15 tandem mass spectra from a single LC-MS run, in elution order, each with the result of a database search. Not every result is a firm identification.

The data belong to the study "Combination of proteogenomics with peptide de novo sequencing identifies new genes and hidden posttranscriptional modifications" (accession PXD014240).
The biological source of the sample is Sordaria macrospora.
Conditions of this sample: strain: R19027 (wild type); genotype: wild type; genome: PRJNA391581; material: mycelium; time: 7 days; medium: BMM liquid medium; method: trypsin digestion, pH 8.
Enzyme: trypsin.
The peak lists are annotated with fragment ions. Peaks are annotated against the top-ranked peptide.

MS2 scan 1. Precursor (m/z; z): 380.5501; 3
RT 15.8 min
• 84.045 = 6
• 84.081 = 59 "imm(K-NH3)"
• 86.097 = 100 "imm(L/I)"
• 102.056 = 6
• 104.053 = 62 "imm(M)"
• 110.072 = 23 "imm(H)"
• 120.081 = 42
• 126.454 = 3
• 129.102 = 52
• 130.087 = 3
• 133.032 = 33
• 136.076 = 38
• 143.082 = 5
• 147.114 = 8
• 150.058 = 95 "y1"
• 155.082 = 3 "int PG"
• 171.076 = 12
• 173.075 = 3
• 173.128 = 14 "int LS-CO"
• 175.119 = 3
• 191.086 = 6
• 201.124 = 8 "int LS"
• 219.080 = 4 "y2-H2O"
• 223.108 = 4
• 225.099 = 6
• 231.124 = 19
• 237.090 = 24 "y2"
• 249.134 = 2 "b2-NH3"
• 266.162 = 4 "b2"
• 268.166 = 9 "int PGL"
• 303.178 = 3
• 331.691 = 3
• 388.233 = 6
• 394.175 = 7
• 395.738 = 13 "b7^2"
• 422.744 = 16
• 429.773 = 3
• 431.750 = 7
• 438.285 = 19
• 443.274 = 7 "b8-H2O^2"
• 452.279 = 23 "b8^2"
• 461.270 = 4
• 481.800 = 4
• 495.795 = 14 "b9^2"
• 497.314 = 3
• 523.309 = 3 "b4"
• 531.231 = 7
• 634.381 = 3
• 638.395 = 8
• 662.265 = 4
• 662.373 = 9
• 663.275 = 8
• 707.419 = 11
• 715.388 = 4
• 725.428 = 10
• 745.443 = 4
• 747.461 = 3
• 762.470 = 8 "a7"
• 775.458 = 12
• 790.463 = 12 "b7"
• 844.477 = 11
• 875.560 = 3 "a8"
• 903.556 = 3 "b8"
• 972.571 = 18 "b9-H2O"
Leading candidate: KHTRPGLLSM
Confidence: 99%

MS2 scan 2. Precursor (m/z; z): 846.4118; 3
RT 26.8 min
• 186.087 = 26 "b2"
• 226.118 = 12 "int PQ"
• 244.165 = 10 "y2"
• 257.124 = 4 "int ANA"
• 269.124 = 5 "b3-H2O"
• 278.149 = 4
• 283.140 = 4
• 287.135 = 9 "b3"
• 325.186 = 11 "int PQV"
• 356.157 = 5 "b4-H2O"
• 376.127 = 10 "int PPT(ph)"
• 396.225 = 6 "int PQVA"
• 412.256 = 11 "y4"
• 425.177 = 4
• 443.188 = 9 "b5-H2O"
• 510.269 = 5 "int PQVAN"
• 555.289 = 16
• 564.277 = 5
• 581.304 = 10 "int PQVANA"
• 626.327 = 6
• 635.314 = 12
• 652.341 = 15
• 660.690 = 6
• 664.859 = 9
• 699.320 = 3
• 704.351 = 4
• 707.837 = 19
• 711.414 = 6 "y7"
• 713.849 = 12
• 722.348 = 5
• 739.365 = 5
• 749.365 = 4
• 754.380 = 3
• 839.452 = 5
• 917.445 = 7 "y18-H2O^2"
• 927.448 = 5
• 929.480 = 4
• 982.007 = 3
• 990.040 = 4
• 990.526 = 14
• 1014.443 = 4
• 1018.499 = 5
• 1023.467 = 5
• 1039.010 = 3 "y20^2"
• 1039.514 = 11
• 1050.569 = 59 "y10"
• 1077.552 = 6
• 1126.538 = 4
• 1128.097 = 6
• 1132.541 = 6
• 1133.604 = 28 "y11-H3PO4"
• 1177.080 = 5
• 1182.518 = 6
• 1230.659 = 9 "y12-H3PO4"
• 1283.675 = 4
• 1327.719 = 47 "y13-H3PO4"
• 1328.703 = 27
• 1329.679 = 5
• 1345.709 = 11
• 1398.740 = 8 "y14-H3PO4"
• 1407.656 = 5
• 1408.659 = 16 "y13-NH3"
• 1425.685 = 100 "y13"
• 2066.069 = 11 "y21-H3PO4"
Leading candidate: NATSSPQVANAAPPT(ph)PNQGNKPAPK
Confidence: 98%

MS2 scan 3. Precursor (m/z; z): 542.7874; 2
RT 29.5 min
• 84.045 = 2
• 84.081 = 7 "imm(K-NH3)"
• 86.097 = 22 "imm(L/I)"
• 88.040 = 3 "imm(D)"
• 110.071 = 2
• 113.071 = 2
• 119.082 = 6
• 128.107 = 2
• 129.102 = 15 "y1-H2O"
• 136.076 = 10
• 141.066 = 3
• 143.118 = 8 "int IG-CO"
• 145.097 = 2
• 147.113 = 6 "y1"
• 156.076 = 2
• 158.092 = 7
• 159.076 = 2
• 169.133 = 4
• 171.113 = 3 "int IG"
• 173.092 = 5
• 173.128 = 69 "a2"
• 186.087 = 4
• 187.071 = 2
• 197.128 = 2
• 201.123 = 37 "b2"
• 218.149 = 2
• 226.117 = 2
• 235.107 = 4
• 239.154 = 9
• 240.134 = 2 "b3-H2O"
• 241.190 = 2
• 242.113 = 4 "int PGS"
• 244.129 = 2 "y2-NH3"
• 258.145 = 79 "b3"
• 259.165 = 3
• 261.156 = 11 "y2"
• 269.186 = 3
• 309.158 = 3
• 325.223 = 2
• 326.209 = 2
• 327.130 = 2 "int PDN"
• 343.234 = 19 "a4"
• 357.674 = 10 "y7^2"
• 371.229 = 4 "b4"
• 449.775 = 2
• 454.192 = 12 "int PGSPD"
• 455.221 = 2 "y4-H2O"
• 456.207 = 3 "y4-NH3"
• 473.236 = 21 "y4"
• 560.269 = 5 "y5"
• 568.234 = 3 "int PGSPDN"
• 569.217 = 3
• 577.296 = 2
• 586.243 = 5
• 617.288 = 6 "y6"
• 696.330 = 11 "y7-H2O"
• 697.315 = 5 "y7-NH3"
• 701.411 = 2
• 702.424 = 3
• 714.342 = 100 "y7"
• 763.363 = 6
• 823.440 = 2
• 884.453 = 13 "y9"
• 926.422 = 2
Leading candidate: SIGLPGSPDNK
Confidence: 99%

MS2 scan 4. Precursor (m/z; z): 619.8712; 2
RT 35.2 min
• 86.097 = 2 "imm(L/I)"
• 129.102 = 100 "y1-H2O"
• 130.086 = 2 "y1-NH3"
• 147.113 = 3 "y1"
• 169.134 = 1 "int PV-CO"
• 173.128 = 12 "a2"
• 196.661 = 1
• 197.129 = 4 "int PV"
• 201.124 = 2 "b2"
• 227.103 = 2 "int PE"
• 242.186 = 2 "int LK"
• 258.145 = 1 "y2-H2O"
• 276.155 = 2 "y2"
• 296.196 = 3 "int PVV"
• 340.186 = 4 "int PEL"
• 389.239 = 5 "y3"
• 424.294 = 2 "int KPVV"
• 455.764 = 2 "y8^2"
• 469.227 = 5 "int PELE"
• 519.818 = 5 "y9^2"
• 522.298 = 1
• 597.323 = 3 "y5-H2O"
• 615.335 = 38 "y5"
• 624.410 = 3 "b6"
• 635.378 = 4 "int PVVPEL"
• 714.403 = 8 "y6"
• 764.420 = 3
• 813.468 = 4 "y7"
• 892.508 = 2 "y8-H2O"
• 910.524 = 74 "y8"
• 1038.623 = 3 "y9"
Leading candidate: SLKPVVPELEK
Confidence: 99%

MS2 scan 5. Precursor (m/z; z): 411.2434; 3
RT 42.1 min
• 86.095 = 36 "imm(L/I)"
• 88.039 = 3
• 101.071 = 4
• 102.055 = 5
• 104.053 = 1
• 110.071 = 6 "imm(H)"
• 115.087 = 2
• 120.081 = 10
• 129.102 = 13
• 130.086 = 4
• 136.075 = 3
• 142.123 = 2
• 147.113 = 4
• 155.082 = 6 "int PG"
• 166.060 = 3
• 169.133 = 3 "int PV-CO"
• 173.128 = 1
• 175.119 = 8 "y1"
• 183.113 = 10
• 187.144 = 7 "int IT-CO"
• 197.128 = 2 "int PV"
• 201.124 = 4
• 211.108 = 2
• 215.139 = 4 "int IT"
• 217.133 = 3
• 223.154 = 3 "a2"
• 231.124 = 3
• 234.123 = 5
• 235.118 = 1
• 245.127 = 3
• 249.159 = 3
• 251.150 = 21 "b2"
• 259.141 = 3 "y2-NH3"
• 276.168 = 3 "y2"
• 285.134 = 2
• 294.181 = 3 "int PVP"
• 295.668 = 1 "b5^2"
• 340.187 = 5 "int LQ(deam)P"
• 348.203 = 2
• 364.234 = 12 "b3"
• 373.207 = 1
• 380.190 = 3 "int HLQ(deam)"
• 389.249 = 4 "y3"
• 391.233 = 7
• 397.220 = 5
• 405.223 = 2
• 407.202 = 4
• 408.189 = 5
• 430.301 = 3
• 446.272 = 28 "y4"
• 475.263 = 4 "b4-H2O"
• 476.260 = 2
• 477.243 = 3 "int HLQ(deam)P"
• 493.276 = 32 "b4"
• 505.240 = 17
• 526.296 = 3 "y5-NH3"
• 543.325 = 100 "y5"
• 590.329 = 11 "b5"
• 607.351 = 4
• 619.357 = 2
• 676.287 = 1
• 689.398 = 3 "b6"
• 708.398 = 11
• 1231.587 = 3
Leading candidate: LHLQ(deam)PVPGITR
Confidence: 99%

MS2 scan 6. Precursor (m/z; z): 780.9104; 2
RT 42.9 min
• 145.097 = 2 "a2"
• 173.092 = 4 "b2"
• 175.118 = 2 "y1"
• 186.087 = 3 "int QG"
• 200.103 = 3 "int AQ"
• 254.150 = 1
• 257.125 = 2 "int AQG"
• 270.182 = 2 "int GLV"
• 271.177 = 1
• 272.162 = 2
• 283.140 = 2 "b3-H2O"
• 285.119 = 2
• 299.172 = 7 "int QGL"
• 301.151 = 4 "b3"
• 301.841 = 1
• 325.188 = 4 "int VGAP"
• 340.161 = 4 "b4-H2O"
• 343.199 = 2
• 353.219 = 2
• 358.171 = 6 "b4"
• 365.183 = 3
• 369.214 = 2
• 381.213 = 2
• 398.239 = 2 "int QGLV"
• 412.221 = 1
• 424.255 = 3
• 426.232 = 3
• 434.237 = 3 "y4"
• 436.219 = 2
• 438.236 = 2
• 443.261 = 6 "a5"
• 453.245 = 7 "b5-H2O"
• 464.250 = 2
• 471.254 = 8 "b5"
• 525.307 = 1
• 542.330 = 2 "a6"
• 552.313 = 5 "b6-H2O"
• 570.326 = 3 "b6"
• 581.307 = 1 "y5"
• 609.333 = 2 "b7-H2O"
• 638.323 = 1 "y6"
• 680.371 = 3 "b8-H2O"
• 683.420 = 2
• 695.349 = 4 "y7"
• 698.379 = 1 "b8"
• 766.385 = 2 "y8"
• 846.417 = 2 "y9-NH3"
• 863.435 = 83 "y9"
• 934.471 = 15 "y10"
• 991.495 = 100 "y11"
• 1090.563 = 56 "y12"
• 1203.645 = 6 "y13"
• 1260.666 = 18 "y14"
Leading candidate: TAQGLVGAPAGGFTSAR
Confidence: 75%

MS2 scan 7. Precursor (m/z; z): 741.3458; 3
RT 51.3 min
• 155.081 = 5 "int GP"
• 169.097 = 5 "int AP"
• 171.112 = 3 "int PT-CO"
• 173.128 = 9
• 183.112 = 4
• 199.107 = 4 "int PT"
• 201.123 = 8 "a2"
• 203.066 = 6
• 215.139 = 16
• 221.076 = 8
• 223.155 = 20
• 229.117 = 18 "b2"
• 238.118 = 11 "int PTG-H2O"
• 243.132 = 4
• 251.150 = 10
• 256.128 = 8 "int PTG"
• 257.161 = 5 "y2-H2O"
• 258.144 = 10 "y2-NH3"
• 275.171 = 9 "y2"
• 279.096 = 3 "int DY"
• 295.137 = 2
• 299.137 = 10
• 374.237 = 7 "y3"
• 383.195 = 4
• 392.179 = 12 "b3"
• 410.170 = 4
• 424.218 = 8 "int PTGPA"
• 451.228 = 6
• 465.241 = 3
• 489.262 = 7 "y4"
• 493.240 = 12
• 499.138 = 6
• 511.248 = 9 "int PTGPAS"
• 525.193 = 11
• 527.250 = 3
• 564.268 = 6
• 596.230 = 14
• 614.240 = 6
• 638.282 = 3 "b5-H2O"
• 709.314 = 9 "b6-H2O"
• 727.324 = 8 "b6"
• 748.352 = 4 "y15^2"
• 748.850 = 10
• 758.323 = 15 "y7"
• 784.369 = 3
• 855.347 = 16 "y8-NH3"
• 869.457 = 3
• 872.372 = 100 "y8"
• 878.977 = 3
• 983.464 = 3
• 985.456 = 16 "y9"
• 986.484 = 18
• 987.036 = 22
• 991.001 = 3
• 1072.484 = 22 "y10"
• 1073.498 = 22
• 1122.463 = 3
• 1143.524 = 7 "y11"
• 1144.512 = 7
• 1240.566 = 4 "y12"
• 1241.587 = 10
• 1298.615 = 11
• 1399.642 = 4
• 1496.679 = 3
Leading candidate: IDYYTAPTGPASIND(-h2o)GDDVQK
Confidence: 45%
Not ruled out: IDYYTAPTGPASINDGD(-h2o)DVQK (45%)

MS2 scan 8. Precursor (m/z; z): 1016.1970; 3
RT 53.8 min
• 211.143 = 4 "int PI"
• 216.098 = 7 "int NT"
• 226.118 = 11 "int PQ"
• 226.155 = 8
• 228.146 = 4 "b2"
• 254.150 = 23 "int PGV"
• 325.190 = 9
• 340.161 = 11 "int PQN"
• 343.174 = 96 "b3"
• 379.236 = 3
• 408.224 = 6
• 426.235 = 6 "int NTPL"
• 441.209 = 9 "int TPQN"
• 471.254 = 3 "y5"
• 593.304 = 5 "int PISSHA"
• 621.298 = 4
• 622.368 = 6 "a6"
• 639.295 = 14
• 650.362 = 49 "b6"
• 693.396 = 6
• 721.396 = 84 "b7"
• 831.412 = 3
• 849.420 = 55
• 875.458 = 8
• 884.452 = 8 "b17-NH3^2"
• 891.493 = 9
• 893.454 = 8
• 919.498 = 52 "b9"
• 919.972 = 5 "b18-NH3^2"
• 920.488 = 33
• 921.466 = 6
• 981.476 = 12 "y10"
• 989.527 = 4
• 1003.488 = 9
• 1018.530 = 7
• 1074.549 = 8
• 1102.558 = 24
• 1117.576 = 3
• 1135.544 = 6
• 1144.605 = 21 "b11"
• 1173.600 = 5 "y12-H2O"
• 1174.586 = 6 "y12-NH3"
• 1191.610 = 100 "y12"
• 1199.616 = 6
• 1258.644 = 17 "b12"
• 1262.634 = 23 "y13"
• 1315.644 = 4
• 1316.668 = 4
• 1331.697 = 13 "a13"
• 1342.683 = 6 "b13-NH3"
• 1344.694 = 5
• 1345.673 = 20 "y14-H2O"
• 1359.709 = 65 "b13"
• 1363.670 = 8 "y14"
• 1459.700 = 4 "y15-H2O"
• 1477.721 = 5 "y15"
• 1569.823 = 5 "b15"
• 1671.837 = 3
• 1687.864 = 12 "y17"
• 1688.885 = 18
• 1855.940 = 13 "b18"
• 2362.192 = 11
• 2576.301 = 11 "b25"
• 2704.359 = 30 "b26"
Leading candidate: RADPPIAPTPQNTPLNTAPISSHAQQPGVA
Confidence: 99%

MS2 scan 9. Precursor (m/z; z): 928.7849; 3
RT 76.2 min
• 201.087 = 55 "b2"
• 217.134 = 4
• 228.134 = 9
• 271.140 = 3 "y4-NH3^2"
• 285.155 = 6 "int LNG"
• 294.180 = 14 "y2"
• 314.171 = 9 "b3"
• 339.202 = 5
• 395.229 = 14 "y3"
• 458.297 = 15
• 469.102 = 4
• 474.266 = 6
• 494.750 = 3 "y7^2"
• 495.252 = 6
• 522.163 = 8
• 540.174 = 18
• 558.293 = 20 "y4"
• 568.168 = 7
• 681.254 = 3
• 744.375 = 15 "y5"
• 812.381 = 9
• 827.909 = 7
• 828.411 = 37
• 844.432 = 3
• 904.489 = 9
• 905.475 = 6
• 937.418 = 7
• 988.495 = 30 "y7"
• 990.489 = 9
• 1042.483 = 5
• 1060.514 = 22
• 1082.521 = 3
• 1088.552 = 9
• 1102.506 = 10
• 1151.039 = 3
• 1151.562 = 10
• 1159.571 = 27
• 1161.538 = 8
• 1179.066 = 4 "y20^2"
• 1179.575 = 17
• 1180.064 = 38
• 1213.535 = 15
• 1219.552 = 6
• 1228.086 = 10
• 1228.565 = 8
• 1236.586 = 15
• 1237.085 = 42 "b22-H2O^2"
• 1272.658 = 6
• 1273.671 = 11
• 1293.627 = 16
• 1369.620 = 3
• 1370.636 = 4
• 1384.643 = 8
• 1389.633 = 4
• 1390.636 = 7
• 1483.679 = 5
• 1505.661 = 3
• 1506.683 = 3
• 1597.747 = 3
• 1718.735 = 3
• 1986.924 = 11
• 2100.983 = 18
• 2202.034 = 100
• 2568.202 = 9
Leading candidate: AELNGVTNLRPDDTEGNPFWYTFK
Confidence: 90%

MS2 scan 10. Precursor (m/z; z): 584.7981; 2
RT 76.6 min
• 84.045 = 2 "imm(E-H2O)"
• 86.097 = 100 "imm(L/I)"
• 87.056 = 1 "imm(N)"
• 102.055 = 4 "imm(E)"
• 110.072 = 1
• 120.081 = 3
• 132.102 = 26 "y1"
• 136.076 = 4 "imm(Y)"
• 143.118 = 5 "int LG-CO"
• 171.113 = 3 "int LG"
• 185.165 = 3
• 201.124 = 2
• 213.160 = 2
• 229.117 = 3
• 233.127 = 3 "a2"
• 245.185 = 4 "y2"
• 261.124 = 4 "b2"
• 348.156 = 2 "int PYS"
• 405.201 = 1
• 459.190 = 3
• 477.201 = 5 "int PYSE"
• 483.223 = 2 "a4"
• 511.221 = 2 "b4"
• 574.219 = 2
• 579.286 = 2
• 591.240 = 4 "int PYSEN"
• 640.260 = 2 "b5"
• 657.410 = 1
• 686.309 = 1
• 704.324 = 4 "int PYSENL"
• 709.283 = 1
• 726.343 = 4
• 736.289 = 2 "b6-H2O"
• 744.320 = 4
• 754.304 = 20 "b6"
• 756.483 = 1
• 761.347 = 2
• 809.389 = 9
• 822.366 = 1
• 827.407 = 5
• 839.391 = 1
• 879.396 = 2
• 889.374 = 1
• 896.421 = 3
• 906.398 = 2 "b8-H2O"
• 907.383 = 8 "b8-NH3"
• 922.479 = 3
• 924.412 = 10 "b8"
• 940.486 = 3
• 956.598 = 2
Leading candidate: YPYSENLGIL
Confidence: 99%

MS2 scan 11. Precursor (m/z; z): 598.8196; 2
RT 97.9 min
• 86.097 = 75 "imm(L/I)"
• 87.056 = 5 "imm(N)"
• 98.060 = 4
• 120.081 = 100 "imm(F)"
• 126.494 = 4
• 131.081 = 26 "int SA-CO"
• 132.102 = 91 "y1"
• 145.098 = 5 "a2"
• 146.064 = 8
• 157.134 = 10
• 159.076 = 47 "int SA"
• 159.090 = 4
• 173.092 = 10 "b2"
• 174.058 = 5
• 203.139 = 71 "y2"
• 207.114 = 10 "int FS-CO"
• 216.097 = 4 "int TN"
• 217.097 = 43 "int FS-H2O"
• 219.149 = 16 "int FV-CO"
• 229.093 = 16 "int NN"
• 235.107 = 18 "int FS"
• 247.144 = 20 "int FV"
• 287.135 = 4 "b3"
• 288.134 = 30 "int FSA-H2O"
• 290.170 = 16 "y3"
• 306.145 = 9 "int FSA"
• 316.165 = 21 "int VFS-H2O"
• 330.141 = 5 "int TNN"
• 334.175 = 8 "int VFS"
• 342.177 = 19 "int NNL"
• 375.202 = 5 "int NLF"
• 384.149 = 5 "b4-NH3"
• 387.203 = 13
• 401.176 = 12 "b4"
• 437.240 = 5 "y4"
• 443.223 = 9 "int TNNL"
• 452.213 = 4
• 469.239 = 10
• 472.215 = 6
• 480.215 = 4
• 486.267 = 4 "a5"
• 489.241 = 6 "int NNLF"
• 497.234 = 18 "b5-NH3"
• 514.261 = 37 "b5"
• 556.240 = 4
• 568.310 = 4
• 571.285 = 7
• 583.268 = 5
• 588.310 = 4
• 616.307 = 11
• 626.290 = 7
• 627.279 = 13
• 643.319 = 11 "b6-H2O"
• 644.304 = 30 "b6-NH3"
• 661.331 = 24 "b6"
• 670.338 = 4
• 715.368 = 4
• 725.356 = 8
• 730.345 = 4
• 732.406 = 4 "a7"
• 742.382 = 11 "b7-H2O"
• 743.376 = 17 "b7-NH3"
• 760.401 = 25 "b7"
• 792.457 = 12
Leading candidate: ATNNLFVFSAL
Confidence: 99%

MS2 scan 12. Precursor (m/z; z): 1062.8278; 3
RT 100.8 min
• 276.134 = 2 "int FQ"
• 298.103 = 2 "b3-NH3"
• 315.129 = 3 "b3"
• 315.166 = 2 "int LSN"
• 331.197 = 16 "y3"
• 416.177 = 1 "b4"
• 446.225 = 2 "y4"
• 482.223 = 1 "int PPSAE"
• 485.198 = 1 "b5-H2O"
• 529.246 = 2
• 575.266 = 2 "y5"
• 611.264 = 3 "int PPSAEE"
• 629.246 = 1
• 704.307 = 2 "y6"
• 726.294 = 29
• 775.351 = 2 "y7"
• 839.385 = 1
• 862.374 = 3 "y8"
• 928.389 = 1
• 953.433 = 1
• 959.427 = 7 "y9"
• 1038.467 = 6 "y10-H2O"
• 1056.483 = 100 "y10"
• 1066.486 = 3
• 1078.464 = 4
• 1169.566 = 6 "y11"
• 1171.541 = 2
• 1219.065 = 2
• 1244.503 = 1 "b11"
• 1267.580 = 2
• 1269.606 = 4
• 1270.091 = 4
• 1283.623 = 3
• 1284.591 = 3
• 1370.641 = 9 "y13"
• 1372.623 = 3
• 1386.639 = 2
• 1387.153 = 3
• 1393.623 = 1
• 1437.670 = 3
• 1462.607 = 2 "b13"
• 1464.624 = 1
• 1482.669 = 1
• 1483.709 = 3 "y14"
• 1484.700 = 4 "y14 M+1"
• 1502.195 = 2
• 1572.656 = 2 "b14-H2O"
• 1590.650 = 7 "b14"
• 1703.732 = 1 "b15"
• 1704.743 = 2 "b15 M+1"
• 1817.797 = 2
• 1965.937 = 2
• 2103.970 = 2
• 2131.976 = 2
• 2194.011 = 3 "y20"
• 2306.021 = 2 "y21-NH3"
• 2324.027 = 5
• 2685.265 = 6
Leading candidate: GQETSFTLENDAFQILSNLPPSAEEDPSK and a sodium ion in place of a proton (+21.982 Da), position not fixed by the fragments
Confidence: 90%

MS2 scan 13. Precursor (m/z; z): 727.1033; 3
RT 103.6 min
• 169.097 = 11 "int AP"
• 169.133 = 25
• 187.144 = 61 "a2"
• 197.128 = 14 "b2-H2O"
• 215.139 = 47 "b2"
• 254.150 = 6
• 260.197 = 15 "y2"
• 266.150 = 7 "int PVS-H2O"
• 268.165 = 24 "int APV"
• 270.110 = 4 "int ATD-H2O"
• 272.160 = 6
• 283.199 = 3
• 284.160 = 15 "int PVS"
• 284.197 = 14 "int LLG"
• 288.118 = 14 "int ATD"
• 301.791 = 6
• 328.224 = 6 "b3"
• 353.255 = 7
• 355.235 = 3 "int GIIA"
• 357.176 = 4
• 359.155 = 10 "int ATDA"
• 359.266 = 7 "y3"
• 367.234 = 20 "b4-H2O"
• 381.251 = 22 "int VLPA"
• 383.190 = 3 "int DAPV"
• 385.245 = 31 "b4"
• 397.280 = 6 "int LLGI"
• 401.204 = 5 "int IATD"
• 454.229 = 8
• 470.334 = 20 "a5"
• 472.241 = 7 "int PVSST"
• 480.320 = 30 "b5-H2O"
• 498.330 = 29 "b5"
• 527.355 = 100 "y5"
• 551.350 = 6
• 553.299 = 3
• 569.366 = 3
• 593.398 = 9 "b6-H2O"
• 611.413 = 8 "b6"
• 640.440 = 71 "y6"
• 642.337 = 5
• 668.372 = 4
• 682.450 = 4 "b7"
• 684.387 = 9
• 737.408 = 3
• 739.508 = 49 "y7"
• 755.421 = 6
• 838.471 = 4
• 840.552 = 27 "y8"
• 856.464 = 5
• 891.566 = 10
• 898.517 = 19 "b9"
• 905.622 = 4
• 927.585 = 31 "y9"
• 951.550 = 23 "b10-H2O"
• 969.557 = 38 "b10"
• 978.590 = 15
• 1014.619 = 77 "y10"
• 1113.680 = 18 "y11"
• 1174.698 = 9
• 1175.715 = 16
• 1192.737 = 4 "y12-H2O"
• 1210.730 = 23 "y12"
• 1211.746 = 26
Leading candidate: TLLGIIATDAPVSSTVLPAVLK
Confidence: 99%

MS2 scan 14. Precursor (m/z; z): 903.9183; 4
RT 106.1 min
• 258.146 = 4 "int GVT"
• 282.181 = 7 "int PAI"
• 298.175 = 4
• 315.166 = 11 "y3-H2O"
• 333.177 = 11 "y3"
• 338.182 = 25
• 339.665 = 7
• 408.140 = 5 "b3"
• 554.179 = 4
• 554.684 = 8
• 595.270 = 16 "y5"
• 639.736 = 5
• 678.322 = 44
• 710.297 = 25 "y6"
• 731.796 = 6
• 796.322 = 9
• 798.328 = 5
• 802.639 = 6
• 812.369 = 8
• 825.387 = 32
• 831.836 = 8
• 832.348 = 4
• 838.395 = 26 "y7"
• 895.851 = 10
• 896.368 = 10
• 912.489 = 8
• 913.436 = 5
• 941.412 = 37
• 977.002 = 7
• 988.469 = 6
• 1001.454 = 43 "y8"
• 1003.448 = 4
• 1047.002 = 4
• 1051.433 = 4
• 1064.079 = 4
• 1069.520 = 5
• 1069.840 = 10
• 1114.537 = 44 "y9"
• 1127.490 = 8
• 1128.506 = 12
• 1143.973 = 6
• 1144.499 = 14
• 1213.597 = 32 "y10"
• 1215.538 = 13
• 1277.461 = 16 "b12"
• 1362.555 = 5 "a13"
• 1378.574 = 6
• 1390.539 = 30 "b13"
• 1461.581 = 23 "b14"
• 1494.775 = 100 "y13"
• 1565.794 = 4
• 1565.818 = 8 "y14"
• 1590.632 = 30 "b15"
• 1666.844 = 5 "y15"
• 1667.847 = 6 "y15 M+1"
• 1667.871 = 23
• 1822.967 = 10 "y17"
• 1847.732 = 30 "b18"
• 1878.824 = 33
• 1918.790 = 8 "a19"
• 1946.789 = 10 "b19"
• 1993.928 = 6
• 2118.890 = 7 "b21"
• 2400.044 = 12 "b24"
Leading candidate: DEYPFGASSDVALAEAEGVTAPAIVLYKDFDEGK + a calcium ion in place of two protons (+37.947 Da) (site open)
Confidence: 90%

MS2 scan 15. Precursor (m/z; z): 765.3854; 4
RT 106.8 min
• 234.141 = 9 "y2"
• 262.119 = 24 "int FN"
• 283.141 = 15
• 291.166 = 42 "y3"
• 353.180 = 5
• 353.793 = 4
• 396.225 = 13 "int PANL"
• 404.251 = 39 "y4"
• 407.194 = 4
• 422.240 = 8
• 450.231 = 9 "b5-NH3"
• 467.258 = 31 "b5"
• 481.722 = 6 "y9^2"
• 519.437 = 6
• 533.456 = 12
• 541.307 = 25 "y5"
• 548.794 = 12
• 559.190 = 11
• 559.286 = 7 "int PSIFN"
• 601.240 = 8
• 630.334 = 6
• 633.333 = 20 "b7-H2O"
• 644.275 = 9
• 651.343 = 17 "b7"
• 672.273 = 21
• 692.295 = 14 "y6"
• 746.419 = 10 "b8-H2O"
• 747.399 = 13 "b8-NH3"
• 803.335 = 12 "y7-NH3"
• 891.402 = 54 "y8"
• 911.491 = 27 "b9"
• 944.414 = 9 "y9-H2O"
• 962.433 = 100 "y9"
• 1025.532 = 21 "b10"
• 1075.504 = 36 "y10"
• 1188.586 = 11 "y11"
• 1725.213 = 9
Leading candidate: APANLPSIFNATSTDIEQLLAAQC(triox)HIGSK
Confidence: 40%